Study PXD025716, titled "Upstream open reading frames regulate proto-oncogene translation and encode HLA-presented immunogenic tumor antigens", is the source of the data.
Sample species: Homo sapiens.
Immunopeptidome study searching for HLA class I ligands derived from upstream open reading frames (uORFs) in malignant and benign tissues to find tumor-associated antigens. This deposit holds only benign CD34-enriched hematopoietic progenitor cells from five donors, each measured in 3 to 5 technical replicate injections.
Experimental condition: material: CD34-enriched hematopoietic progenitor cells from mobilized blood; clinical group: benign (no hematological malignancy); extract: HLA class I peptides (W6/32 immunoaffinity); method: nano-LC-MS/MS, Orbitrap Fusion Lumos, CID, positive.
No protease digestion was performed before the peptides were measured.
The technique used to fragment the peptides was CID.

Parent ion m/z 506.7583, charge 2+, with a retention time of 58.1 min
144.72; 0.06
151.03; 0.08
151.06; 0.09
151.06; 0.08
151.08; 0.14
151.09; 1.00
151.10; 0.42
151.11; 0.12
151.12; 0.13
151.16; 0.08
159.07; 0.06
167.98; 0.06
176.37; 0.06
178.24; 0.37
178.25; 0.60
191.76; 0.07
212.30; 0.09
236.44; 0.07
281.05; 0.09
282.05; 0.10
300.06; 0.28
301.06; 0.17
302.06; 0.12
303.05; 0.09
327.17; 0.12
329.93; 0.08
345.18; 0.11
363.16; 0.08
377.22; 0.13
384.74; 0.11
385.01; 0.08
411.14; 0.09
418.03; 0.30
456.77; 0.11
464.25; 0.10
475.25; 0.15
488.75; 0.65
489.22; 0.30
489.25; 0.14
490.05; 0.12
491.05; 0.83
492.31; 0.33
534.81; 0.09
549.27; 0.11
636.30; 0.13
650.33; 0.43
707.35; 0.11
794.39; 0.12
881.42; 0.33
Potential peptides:
- KTFSWGSSL 0.99
PTMs: none
Chemical formula: C47H69N11O14
Precursor error: -0.5 ppm
Share of listed intensity explained: 16%
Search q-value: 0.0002
From protein: Zinc finger protein 283 (ZNF283, Q8N7M2)
Protein's organism: Homo sapiens
Order not shown by the fragments: K1-F3
Ion assignments:
  345.18 y4-H2O
  377.22 b3
  464.25 b4
  549.27 y5
  636.30 y6
  650.33 b5
  707.35 b6
  794.39 b7
  881.42 b8